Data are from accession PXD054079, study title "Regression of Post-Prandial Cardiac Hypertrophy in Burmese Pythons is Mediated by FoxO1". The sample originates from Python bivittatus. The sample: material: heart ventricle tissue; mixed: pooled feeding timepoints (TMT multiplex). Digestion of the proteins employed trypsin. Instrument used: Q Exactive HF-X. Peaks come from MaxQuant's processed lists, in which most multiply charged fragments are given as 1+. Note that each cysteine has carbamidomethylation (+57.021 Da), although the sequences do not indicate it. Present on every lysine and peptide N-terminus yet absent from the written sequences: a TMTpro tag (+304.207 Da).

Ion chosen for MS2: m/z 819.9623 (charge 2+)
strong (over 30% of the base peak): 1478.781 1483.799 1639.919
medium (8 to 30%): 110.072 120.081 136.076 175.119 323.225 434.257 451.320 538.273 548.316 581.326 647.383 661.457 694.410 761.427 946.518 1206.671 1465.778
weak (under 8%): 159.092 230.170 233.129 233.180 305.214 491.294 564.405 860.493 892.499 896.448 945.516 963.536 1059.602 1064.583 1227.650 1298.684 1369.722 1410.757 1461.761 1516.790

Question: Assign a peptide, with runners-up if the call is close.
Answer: EFLPSLWSSLR
Estimated confidence: 0.99

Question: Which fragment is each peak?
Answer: imm F 120.081; imm W 159.092; y1 175.119; cleaved tag 305.214; b1 434.257; b2 581.326; b3 694.410; y6 761.427; y8 945.516

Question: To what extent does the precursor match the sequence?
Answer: Theoretical m/z = 819.9624, thus error = -0.1 ppm.

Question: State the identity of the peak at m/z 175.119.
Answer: m/z 175.119 = y1; the last residue (R), charge 1+.

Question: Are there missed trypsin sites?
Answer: None.

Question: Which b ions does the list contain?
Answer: b1, b2 and b3.